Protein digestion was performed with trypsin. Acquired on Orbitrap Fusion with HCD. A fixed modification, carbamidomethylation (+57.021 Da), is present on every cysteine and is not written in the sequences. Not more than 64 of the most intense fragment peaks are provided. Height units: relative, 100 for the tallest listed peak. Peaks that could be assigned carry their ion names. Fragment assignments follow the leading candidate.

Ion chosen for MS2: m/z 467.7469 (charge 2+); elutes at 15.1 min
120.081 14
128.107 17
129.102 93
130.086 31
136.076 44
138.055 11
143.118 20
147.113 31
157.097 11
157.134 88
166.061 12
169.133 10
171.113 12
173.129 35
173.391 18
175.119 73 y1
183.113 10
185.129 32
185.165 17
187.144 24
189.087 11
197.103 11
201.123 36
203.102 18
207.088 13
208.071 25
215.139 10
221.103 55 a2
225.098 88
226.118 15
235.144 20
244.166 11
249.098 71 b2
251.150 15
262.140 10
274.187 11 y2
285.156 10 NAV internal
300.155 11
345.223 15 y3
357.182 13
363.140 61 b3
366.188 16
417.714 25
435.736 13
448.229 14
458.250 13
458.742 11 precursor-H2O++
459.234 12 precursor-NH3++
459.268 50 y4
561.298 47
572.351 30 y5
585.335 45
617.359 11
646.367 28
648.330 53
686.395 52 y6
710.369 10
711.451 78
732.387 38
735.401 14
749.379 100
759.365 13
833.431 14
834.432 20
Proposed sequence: (pyro)-QHNINAVR [confident, 99%]
Modified residues: cyclisation to pyroglutamate on the N-terminus | Chemical formula: C39H63N15O12 | Monoisotopic mass: 933.4781 Da | Order not fixed by the main ion series: Q1-H2